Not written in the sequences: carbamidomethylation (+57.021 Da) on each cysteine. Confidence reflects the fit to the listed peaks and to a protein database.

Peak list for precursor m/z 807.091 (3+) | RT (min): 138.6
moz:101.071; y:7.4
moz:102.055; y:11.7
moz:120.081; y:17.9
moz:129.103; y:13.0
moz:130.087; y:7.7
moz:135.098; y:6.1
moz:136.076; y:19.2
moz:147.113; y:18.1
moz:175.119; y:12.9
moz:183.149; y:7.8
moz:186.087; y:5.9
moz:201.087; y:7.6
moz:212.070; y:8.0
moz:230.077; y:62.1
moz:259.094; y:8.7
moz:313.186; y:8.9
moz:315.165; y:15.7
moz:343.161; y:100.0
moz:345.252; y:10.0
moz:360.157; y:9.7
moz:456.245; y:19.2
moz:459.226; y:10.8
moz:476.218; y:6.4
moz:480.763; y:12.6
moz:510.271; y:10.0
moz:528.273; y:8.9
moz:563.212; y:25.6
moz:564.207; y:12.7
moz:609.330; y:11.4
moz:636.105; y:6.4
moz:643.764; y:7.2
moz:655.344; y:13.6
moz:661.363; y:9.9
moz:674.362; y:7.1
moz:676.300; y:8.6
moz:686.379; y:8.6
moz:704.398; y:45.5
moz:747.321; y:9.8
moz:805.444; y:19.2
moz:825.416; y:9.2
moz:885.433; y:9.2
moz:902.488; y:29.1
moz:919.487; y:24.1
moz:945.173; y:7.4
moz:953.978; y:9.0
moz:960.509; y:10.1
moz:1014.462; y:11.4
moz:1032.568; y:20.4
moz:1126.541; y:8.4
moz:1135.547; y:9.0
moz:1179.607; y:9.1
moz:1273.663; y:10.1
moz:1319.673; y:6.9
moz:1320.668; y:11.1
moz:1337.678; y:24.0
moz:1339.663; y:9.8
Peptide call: NDLIAGAIGGTVGTM(+15.99)LNTPFDVVK (99%)
Modifications: oxidation on M15 | Molecular formula: C106H175N27O35S | Explained intensity: 57% | Bonds covered: 12 of 23 | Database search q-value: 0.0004 | Protein: Mitochondrial 2-oxodicarboxylate carrier 2 (ODC2, Q99297) | Taxon: Saccharomyces cerevisiae | Neutral mass: 2418.251 Da | Order not fixed by the main ion series: N1-D2, A5-A7, I8-V12, G13-T14, P19-D21
Ion assignments: y1 at 147.113; y3 at 345.252; y6 at 704.398; y7 at 805.444; y8 at 919.487; y9 at 1032.568; y10 at 1179.607; y12 at 1337.678; b2 at 230.077; b3 at 343.161; b4 at 456.245; b7 at 655.344; y1-H2O at 129.103; y1-NH3 at 130.087; y12-H2O at 1319.673; a3 at 315.165; internal-IAGA at 313.186; internal-PFD at 360.157; internal-PFDV at 459.226; internal-TM(+15.99)LN at 476.218; Imm-F at 120.081; y12-H2O iso1 at 1320.668

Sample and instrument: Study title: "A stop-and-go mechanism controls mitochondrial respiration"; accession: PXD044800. This sample is of Saccharomyces cerevisiae origin. Conditions of this sample: material: mitochondria. Proteins were digested with trypsin. Instrument for these spectra: Orbitrap Exploris 480.